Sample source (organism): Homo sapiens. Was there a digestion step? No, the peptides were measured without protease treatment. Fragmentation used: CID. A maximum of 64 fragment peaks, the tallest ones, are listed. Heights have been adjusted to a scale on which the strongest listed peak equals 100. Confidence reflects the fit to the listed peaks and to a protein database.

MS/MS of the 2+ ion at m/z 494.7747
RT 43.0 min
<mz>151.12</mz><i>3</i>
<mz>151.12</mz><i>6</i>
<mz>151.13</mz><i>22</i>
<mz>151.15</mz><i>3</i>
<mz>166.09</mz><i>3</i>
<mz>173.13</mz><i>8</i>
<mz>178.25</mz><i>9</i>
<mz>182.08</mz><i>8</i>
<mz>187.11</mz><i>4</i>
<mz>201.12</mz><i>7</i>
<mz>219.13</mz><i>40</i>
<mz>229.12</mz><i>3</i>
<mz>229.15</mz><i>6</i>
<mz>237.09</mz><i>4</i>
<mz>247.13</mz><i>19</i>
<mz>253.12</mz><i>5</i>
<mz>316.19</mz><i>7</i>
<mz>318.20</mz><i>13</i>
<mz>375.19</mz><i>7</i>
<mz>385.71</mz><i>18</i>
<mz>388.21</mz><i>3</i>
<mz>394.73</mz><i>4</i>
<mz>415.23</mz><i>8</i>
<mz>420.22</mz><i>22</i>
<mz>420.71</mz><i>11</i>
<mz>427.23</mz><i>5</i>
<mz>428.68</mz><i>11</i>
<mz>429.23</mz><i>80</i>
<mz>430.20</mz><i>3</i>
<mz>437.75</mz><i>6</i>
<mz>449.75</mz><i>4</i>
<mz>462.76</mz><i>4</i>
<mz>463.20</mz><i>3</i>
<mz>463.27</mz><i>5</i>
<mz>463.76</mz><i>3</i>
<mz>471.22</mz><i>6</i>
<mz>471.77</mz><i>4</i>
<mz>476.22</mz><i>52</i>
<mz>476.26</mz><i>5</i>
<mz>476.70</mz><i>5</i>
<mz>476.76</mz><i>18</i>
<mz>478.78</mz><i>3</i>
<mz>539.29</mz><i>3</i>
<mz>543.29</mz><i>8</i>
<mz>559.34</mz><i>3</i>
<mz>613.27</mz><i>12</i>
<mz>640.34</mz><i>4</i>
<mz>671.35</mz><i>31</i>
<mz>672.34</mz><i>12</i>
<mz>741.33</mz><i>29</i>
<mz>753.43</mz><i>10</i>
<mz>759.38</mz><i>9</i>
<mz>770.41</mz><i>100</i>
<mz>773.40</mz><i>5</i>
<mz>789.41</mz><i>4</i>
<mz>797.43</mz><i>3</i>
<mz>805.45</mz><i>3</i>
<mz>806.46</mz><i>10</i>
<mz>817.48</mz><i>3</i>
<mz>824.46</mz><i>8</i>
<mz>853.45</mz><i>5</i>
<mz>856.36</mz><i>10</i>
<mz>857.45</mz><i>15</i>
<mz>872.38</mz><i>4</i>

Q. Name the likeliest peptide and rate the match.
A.
* SRGELQVSL [confident, 99%]

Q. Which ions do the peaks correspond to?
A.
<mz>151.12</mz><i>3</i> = n/a
<mz>151.12</mz><i>6</i> = n/a
<mz>151.13</mz><i>22</i> = n/a
<mz>151.15</mz><i>3</i> = n/a
<mz>166.09</mz><i>3</i> = n/a
<mz>173.13</mz><i>8</i> = n/a
<mz>178.25</mz><i>9</i> = n/a
<mz>182.08</mz><i>8</i> = n/a
<mz>187.11</mz><i>4</i> = internal VS
<mz>201.12</mz><i>7</i> = y2-H2O+
<mz>219.13</mz><i>40</i> = y2+
<mz>229.12</mz><i>3</i> = n/a
<mz>229.15</mz><i>6</i> = n/a
<mz>237.09</mz><i>4</i> = n/a
<mz>247.13</mz><i>19</i> = n/a
<mz>253.12</mz><i>5</i> = n/a
<mz>316.19</mz><i>7</i> = n/a
<mz>318.20</mz><i>13</i> = y3+
<mz>375.19</mz><i>7</i> = n/a
<mz>385.71</mz><i>18</i> = b7++
<mz>388.21</mz><i>3</i> = n/a
<mz>394.73</mz><i>4</i> = n/a
<mz>415.23</mz><i>8</i> = n/a
<mz>420.22</mz><i>22</i> = b8-H2O++
<mz>420.71</mz><i>11</i> = b8-NH3++
<mz>427.23</mz><i>5</i> = n/a
<mz>428.68</mz><i>11</i> = n/a
<mz>429.23</mz><i>80</i> = b8++
<mz>430.20</mz><i>3</i> = b4+
<mz>437.75</mz><i>6</i> = n/a
<mz>449.75</mz><i>4</i> = n/a
<mz>462.76</mz><i>4</i> = n/a
<mz>463.20</mz><i>3</i> = n/a
<mz>463.27</mz><i>5</i> = n/a
<mz>463.76</mz><i>3</i> = n/a
<mz>471.22</mz><i>6</i> = n/a
<mz>471.77</mz><i>4</i> = n/a
<mz>476.22</mz><i>52</i> = n/a
<mz>476.26</mz><i>5</i> = n/a
<mz>476.70</mz><i>5</i> = n/a
<mz>476.76</mz><i>18</i> = n/a
<mz>478.78</mz><i>3</i> = n/a
<mz>539.29</mz><i>3</i> = n/a
<mz>543.29</mz><i>8</i> = b5+
<mz>559.34</mz><i>3</i> = y5+
<mz>613.27</mz><i>12</i> = n/a
<mz>640.34</mz><i>4</i> = n/a
<mz>671.35</mz><i>31</i> = b6+
<mz>672.34</mz><i>12</i> = n/a
<mz>741.33</mz><i>29</i> = n/a
<mz>753.43</mz><i>10</i> = n/a
<mz>759.38</mz><i>9</i> = n/a
<mz>770.41</mz><i>100</i> = b7+
<mz>773.40</mz><i>5</i> = n/a
<mz>789.41</mz><i>4</i> = n/a
<mz>797.43</mz><i>3</i> = n/a
<mz>805.45</mz><i>3</i> = n/a
<mz>806.46</mz><i>10</i> = n/a
<mz>817.48</mz><i>3</i> = n/a
<mz>824.46</mz><i>8</i> = n/a
<mz>853.45</mz><i>5</i> = n/a
<mz>856.36</mz><i>10</i> = n/a
<mz>857.45</mz><i>15</i> = b8+
<mz>872.38</mz><i>4</i> = n/a

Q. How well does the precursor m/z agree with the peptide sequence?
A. The error is -0.1 ppm, given a calculated m/z of 494.7747.

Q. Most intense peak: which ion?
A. The m/z 770.41 peak is b7+, meaning the first 7 residues (SRGELQV), charge 1+.

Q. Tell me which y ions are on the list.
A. y2, y3 and y5.

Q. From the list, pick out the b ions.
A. b4, b5, b6, b7 and b8.